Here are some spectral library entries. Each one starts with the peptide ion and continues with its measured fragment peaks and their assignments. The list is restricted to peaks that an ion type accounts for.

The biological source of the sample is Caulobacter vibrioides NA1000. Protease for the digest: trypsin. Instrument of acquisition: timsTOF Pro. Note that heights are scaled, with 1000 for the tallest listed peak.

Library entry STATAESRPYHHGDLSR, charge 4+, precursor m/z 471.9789
Ion at 342.676, int. 65 "y6^2"
Ion at 375.235, int. 516 "y3"
Ion at 393.687, int. 74 "b8-H2O^2"
Ion at 398.181, int. 69 "internal PYH"
Ion at 423.202, int. 93 "internal HGDL"
Ion at 485.234, int. 89 "y12^3"
Ion at 529.271, int. 68 "y5-H2O"
Ion at 542.594, int. 516 "y14^3"
Ion at 547.285, int. 1000 "y5"
Ion at 599.952, int. 62 "y16^3"
Ion at 610.807, int. 57 "y10-NH3^2"
Ion at 684.343, int. 504 "y6"
Ion at 753.855, int. 72 "y13-H2O^2"
Ion at 754.368, int. 59 "y13-NH3^2"
Ion at 804.383, int. 286 "b8"
Ion at 1081.523, int. 352 "y9"
Ion at 1453.694, int. 313 "y12"
Ion at 1524.722, int. 605 "y13"
Ion at 1696.819, int. 378 "y15"
Est. probability: 0.99

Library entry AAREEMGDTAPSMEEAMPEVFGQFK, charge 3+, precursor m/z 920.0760
Ion at 294.180, int. 76 "y2"
Ion at 445.172, int. 57 "internal PSME"
Ion at 472.200, int. 45 "b9-H2O^2"
Ion at 479.263, int. 36 "y4"
Ion at 507.717, int. 46 "b10-H2O^2"
Ion at 508.221, int. 47 "b10-NH3^2"
Ion at 574.220, int. 93 "internal PSMEE"
Ion at 599.766, int. 37 "b12-H2O^2"
Ion at 626.327, int. 133 "y5"
Ion at 641.812, int. 45 "y11^2"
Ion at 645.253, int. 93 "internal PSMEEA"
Ion at 658.315, int. 42 "internal PEVFGQ"
Ion at 674.285, int. 22 "b13^2"
Ion at 706.344, int. 27 "y12^2"
Ion at 725.393, int. 45 "y6"
Ion at 738.806, int. 36 "b14^2"
Ion at 771.855, int. 36 "y13^2"
Ion at 794.317, int. 39 "b15-H2O^2"
Ion at 854.435, int. 28 "y7"
Ion at 863.888, int. 107 "y15^2"
Ion at 895.362, int. 65 "b17-H2O^2"
Ion at 914.404, int. 22 "p-NH3^3"
Ion at 951.490, int. 1000 "y8"
Ion at 961.410, int. 56 "b9"
Ion at 1032.443, int. 502 "b10"
Ion at 1066.958, int. 38 "b20^2"
Ion at 1082.529, int. 242 "y9"
Ion at 1153.577, int. 41 "y10"
Ion at 1233.029, int. 37 "b23^2"
Ion at 1282.608, int. 26 "y11"
Ion at 1605.652, int. 256 "b15"
Ion at 1658.679, int. 164 "b16-H2O"
Ion at 1676.685, int. 598 "b16"
Ion at 1709.761, int. 42 "y15-NH3"
Ion at 1807.730, int. 401 "b17"
Ion at 2758.220, int. 410 "p"
Est. probability: 0.99